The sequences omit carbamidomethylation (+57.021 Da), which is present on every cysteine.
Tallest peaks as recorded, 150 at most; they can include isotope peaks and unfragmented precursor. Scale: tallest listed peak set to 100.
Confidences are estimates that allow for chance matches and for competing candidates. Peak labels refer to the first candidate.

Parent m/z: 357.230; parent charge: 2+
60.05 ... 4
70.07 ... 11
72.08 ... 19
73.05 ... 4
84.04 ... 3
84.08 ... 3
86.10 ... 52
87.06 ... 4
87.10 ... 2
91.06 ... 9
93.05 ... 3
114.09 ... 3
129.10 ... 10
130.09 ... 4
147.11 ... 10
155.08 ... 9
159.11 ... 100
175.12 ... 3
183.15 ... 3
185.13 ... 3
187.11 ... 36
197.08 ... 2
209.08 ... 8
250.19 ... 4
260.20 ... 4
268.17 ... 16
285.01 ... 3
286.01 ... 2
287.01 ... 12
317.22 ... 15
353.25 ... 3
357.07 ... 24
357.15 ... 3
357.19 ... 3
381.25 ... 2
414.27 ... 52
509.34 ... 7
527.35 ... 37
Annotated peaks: 147.11 [y1] | 260.20 [y2] | 317.22 [y3] | 414.27 [y4] | 527.35 [y5] | 187.11 [b2] | 129.10 [y1-H2O] | 130.09 [y1-NH3] | 60.05 [a1] | 159.11 [a2] | 155.08 [int PG] | 268.17 [int LPG] | 381.25 [int LPGL] | 70.07 [immonium P] | 72.08 [immonium V] | 84.08 [immonium K-NH3] | 86.10 [immonium L/I] | 87.10 [immonium L/I M+1]
Match: SVLPGLK (98%)
Observed mass: 712.445 Da
Order not fixed by the main ion series: S1-V2

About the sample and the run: Digested with trypsin. Measurements were performed with Q Exactive Plus as the instrument.